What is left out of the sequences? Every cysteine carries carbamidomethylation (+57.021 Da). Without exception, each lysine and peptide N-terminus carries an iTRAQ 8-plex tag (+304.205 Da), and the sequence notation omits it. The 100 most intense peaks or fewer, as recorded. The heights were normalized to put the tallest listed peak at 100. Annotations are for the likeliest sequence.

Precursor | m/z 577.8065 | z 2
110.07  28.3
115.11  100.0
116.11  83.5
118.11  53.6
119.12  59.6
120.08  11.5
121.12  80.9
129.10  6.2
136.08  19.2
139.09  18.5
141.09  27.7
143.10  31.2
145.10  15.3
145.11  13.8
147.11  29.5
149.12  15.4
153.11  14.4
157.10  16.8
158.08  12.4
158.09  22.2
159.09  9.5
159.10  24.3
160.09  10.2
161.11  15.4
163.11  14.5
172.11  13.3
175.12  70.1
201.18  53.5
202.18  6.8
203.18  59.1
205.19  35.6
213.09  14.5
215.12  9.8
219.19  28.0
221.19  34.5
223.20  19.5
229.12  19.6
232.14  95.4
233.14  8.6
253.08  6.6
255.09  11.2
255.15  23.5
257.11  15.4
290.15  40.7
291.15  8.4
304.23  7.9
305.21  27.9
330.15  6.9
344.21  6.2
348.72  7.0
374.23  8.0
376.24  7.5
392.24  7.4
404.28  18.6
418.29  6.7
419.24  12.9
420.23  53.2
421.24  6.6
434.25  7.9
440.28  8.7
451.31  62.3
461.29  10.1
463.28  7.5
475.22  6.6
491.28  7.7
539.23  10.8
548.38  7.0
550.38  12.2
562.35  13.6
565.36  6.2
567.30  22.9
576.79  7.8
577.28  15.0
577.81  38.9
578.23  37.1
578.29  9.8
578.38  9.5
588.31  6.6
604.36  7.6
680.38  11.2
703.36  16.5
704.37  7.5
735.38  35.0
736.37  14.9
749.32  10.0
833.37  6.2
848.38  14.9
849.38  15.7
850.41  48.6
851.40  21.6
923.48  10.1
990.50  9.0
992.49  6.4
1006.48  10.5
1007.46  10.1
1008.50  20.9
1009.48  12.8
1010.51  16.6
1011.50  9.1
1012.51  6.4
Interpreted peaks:
- 115.11: reporter
- 116.11: reporter
- 118.11: reporter
- 119.12: reporter
- 121.12: reporter
- 158.09: y1-NH3
- 175.12: y1
- 215.12: y2-NH3
- 232.14: y2
- 233.14: y2+i
- 330.15: y3-NH3
- 392.24: a1
- 420.23: b1
- 421.24: b1+i
- 475.22: y4
- 567.30: b2
- 577.81: precursor(2+)
- 588.31: y5
- 680.38: b3
- 735.38: y6
- 923.48: b5
Peptide: DFLQDGR 98%
Mods: only the fixed ones
Calculated monoisotopic mass: 1153.6034 Da
Mass error: -4.3 ppm
Explained intensity: 37%
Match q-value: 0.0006
Residues the ladder does not order: Q4-D5

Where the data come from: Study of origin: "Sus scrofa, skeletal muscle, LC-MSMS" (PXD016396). Organism of origin: Sus scrofa domesticus. Experimental condition: run type: fraction series; strain: Duroc x Landrace x Large White crossbred; material: longissimus dorsi skeletal muscle; multiplexed diets: control (1.31% lysine), lysine deficiency (0.83% lysine), lysine rescue, pooled reference; fraction: 8. Cleaved with trypsin. Fragmentation: HCD; instrument: Orbitrap Fusion.